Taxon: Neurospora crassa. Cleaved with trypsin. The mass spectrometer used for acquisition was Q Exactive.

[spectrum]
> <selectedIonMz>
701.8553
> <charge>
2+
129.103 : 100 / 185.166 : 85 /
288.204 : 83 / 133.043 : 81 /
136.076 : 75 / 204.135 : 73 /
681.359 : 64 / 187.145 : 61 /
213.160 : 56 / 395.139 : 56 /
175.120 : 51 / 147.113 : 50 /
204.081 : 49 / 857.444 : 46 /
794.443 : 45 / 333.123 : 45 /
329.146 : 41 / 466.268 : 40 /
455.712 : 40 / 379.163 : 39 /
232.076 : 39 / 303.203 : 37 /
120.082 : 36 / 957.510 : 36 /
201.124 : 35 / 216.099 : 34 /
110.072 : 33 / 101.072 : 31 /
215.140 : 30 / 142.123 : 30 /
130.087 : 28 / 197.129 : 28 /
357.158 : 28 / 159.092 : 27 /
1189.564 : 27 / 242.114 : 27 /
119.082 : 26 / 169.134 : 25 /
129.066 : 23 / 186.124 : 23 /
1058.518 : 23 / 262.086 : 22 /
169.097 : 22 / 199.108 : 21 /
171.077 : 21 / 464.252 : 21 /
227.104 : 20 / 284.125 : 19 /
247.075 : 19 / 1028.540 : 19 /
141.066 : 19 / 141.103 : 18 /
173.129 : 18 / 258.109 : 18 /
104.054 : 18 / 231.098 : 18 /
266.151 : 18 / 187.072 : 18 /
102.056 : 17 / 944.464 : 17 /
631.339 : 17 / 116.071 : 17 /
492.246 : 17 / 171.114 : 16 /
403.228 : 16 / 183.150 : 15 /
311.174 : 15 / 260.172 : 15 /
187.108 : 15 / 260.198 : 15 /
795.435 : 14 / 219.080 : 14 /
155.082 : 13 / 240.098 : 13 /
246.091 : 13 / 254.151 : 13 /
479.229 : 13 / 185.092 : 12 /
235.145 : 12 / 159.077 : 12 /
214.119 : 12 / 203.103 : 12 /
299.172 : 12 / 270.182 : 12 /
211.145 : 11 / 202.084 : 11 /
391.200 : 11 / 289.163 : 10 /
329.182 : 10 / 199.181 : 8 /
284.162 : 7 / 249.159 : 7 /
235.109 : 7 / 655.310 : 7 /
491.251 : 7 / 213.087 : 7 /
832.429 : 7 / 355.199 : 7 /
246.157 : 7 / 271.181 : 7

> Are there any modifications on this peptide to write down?
The answer is yes: carbamidomethylation on C3.

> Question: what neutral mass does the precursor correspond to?
The m/z less the proton mass (1.00728), all multiplied by 2, is 1401.696 Da.

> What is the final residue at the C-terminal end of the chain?
Lysine, written K.

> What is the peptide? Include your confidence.
ITC[+57.0215]AYLSQYVGK (firm)

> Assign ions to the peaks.
y1 = 147.113; y2 = 204.135; y3 = 303.203; y4 = 466.268; y6 = 681.359; y7 = 794.443; y8 = 957.510; y9 = 1028.540; b2 = 215.140; y1-H2O = 129.103; y1-NH3 = 130.087; y2-H2O = 186.124; y2-NH3 = 187.108; b2-H2O = 197.129; b3-H2O = 357.158; a2 = 187.145; LSQ-H2O internal = 311.174; LSQ internal = 329.182; TC[+57.0215]A internal = 333.123; SQY internal = 379.163; QYV internal = 391.200; C[+57.0215]AY internal = 395.139; YLSQ internal = 492.246; immonium Q = 101.072; immonium C(cam) = 133.043; immonium Y = 136.076

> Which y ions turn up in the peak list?
y1, y2, y3, y4, y6, y7, y8 and y9.

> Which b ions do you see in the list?
b2.

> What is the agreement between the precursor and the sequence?
Calculation gives m/z 701.8554, hence an error of -0.1 ppm.